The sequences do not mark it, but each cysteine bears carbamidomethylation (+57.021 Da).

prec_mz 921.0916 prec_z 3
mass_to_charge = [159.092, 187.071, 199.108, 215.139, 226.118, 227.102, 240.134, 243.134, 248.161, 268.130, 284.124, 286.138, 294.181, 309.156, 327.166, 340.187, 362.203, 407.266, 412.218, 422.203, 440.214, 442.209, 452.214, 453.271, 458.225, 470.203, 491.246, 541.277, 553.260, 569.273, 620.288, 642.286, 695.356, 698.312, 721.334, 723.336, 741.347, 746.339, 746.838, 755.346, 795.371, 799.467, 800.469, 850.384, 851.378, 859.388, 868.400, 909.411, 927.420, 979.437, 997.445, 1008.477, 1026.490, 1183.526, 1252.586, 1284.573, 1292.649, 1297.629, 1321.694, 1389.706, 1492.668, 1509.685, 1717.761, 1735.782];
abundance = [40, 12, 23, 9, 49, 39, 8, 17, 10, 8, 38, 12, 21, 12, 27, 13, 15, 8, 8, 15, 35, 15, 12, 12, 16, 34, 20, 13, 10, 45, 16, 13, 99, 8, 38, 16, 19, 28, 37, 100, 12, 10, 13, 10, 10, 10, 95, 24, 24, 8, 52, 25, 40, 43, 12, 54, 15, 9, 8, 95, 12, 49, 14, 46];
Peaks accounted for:
248.161  y2 +TK
362.203  y3 +N
491.246  y4 +E
620.288  y5 +E
721.334  y6 +T
868.400  y7 +F
997.445  y8 +E
1183.526  y9 +W
1284.573  y10 +T
1509.685  y12 +PQ
755.346  y12 2+
1735.782  y14 +PE
187.071  b2 +EG
286.138  b3 +V
458.225  b5 +AT
741.347  b8 +PAD
927.420  b9 +W
1026.490  b10 +V
1252.586  b12 +PE
851.378  y7-NH3
979.437  y8-H2O
698.312  y11-NH3 2+
1492.668  y12-NH3
746.339  y12-H2O 2+
746.838  y12-NH3 2+
1717.761  y14-H2O
859.388  y14-H2O 2+
268.130  b3-H2O
440.214  b5-H2O
723.336  b8-H2O
909.411  b9-H2O
1008.477  b10-H2O
199.108  int. TP
226.118  int. PQ
227.102  int. PE
284.124  int. PAD
309.156  int. PQT-H2O
327.166  int. PQT
452.214  int. PEPQ
470.203  int. PADW
553.260  int. PEPQT
569.273  int. PADWV
642.286  int. PQTWE
159.092  W immonium
Proposed peptides:
1. EGVATPADWVPEPQTWEFTEENTK (confidence 99%)
Mods: none; Calculated monoisotopic mass: 2760.2555 Da; Bond coverage: 16 of 23; Protein match: Peroxiredoxin (aq_858, O67024); Organism: Aquifex aeolicus; Residues the ladder does not order: E1-G2, A4-T5, P6-D8, P11-E12, P13-Q14, T23-K24

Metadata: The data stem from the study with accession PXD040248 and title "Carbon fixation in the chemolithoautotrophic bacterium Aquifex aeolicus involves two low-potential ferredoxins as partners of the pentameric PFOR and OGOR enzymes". In terms of species, the sample is from Aquifex aeolicus. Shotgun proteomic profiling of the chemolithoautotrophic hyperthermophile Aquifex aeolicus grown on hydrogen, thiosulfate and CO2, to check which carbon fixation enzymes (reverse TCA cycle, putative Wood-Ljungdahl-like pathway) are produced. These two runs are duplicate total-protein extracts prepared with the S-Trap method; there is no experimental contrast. Recorded for this sample: strain: VF5; material: cells; medium: SME mineral medium with thiosulfate under H2/CO2; time: late exponential phase; extract: total protein extract (5% SDS), S-Trap digestion. Digestion protease: trypsin. MS2 spectra: HCD, acquired on Q Exactive.